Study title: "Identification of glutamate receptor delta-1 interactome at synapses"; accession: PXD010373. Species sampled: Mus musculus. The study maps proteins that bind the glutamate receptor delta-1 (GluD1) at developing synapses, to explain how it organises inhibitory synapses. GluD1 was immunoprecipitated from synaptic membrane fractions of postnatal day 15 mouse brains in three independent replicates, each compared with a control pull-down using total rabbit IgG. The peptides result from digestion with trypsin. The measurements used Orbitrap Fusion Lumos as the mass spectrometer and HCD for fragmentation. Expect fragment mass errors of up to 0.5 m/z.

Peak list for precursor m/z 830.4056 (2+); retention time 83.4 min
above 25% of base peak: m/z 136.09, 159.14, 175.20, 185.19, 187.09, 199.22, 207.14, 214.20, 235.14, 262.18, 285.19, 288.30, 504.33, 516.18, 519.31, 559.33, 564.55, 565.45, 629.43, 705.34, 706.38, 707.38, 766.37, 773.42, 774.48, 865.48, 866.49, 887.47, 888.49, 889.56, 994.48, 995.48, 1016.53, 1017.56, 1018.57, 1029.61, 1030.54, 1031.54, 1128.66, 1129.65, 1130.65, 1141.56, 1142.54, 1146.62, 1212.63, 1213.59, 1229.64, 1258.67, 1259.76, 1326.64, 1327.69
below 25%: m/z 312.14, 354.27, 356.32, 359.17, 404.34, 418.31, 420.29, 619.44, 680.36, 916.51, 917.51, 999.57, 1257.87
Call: YAVNAFEVFDIESR
Probability correct: 99%
Close rivals: none close
Modifications: none; Formula: C76H110N18O24; Monoisotopic mass: 1658.7940 Da; Bonds covered: 11 of 13; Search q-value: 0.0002; Protein match: Kelch domain-containing protein 8A (Klhdc8a, Q91XA8)
Peak assignments: y1+ +R (175.20), y2+ +S (262.18), y4+ +IE (504.33), y5+ +D (619.44), y6+ +F (766.37), y7+ +V (865.48), y8+ +E (994.48), y9+ +F (1141.56), y10+ +A (1212.63), y11+ +N (1326.64), b2+ +YA (235.14), b5+ +VNA (519.31), a2+ (207.14), a4+ (420.29)